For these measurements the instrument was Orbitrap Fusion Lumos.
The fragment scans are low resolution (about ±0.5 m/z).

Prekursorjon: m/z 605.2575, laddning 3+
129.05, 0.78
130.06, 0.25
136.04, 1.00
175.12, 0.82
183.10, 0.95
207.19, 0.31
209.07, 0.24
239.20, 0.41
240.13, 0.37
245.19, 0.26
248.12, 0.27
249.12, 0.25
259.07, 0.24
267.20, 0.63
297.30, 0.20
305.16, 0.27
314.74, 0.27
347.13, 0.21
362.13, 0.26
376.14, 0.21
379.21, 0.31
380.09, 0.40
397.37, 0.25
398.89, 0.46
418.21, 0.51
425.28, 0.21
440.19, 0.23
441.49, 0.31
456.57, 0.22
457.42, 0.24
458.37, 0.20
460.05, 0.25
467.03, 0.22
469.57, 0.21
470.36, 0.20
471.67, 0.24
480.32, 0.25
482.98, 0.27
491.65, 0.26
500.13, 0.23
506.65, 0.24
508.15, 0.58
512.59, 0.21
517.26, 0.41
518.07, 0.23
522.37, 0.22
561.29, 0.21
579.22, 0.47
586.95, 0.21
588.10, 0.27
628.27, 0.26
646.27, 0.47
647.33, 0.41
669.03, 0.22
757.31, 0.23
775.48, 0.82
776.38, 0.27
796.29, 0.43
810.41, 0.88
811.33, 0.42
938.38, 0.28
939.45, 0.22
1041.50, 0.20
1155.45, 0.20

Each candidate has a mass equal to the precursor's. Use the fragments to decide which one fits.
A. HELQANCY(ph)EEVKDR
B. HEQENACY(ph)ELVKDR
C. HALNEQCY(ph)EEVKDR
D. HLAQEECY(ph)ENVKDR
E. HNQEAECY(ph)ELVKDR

A fits best. Matched b and y ions by option: 14 for A, 7 for B, 11 for C, 6 for D and 5 for E.

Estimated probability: 0.90
Peak identities: {"y1": 175.12, "a2": 239.20, "y4²⁺": 259.07, "b2": 267.20, "b6²⁺": 347.13, "b3-H2O": 362.13, "b3": 380.09, "b7²⁺": 398.89, "y3": 418.21, "b4": 508.15, "y4": 517.26, "y8²⁺ or b5-H2O": 561.29, "b5": 579.22, "y5-H2O": 628.27, "y5": 646.27, "y6-H2O": 757.31, "y6": 775.48, "y6 M+1": 776.38, "b7": 796.29}